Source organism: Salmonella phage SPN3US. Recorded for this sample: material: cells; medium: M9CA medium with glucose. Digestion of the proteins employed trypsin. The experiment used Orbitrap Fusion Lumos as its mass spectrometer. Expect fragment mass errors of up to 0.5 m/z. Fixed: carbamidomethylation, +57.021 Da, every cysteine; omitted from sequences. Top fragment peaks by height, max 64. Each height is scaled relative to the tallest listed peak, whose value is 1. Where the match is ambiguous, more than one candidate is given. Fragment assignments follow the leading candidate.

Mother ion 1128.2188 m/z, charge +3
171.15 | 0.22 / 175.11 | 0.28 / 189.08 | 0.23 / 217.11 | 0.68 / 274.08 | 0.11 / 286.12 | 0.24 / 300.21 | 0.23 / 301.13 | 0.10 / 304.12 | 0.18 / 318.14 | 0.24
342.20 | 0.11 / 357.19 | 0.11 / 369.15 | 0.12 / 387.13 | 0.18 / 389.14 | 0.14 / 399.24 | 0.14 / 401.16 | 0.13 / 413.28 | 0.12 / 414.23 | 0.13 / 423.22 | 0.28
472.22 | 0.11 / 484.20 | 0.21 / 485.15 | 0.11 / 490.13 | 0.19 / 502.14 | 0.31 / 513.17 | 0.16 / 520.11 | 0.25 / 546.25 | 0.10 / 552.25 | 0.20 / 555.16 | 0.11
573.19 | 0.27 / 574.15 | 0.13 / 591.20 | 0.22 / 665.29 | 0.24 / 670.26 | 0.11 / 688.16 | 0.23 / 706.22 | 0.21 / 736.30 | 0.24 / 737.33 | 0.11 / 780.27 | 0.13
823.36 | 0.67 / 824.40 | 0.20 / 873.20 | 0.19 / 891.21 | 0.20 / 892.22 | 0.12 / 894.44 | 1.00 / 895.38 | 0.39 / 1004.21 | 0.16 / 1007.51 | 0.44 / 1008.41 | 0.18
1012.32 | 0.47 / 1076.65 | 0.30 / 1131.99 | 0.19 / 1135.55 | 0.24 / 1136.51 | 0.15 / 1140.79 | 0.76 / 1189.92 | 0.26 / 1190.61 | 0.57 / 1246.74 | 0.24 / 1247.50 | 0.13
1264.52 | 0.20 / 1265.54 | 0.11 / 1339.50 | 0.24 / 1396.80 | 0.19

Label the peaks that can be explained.
y1 = 175.11, y3 = 423.22, y4 = 552.25, y5 = 665.29, y6 = 736.30, y7 = 823.36, y8 = 894.44, y9 = 1007.51, y10 = 1135.55, y11 = 1264.52, y18^2+ = 1012.32, y19^2+ = 1076.65, y20^2+ = 1140.79, y21^2+ = 1190.61, y22^2+ = 1246.74, y24^2+ = 1339.50, y25^2+ = 1396.80, b2 = 217.11, b3 = 318.14, b5 = 520.11, b6 = 591.20, b7 = 706.22, b9 = 891.21, y2-18 = 304.12, b4-18 = 387.13, b5-18 = 502.14, b6-18 = 573.19, b7-18 = 688.16, b9-18 = 873.20, a2 = 189.08, b6-18 iso1 = 574.15, y6 iso1 = 737.33, y7 iso1 = 824.40, b9 iso1 = 892.22, y8 iso1 = 895.38, y9 iso1 = 1008.41, y10 iso1 = 1136.51, y11 iso1 = 1265.54

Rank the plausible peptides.
* TDTSDADGQIVQERPVTFSAEQLASALETFR: firm

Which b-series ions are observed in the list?
b2, b3, b5, b6, b7 and b9.

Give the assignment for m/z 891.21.
Ion: b9. m/z: 891.21. Corresponds to the first 9 residues (TDTSDADGQ), charge 1+.

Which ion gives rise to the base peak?
m/z: 894.44 | Ion: y8 | Description: the last 8 residues (ASALETFR), charge 1+